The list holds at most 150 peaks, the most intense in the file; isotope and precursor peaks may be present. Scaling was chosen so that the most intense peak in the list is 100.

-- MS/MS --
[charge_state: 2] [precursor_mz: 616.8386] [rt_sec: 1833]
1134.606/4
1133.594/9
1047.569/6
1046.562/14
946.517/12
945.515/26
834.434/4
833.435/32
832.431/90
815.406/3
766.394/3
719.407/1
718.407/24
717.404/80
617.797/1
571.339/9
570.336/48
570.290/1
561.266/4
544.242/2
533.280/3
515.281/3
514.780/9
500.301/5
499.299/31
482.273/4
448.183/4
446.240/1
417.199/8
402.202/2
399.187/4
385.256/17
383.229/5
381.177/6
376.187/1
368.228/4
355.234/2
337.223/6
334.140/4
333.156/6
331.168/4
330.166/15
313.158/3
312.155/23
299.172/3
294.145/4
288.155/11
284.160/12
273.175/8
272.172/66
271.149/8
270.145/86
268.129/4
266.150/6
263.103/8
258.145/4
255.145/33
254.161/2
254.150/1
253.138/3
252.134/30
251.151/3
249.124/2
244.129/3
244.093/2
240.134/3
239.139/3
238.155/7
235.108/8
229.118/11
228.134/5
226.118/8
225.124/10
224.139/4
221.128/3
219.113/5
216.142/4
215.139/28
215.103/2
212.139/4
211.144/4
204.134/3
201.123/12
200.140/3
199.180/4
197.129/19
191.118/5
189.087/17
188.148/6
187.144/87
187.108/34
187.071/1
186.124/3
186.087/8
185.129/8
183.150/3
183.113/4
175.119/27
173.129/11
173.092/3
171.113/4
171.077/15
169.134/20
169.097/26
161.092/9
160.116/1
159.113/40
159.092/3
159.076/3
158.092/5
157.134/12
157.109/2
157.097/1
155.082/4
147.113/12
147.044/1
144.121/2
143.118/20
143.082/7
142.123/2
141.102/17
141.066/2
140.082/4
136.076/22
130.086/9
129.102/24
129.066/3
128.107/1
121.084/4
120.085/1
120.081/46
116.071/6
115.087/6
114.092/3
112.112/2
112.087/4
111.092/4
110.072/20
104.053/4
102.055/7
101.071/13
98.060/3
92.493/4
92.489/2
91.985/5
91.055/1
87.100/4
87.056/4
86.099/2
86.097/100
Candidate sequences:
  VSTLDFANLPR, probability 0.99
PTMs: none; Species: Vibrio anguillarum; Neutral mass: 1231.663 Da
Assignments: 86.097 = immonium L/I | 87.056 = immonium N | 87.100 = immonium L/I M+1 | 112.087 = immonium R-17 | 120.081 = immonium F | 121.084 = immonium F M+1 | 157.109 = y_1-18 | 158.092 = y_1-17 | 159.113 = a_2 | 160.116 = a_2 M+1 | 161.092 = internal-ST-28 | 169.097 = b_2-18 | 171.077 = internal-ST-18 | 175.119 = y_1 | 183.150 = internal-LP-28 | 186.087 = internal-AN | 187.108 = b_2 | 187.144 = internal-TL-28 | 188.148 = internal-TL-28 M+1 | 189.087 = internal-ST | 191.118 = internal-FA-28 | 197.129 = internal-TL-18 | 200.140 = internal-NL-28 | 201.123 = internal-LD-28 | 211.144 = internal-LP | 215.139 = internal-TL | 216.142 = internal-TL M+1 | 219.113 = internal-FA | 228.134 = internal-NL | 229.118 = internal-LD | 235.108 = internal-DF-28 | 254.161 = y_2-18 | 255.145 = y_2-17 | 263.103 = internal-DF | 270.145 = b_3-18 | 271.149 = b_3-18 M+1 | 272.172 = y_2 | 273.175 = y_2 M+1 | 288.155 = b_3 | 299.172 = internal-ANL | 312.155 = internal-TLD-18 | 313.158 = internal-TLD-18 M+1 | 330.166 = internal-TLD | 331.168 = internal-TLD M+1 | 333.156 = internal-FAN | 334.140 = internal-DFA | 368.228 = y_3-17 | 376.187 = internal-LDF | 383.229 = b_4-18 | 385.256 = y_3 | 417.199 = internal-STLD | 446.240 = internal-FANL | 448.183 = internal-DFAN | 482.273 = y_4-17 | 499.299 = y_4 | 500.301 = y_4 M+1 | 514.780 = y_9-18^2+ | 515.281 = y_9-18^2+ M+1 | 570.336 = y_5 | 571.339 = y_5 M+1 | 717.404 = y_6 | 718.407 = y_6 M+1 | 719.407 = y_6 M+2 | 815.406 = y_7-17 | 832.431 = y_7 | 833.435 = y_7 M+1 | 834.434 = y_7 M+2 | 945.515 = y_8 | 946.517 = y_8 M+1 | 1046.562 = y_9 | 1047.569 = y_9 M+1 | 1133.594 = y_10 | 1134.606 = y_10 M+1

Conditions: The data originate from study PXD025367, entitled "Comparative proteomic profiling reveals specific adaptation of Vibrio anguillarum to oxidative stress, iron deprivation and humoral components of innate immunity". Species: Vibrio anguillarum. Peptides were generated by digestion with trypsin. Spectra were acquired by HCD fragmentation; the instrument was Q Exactive.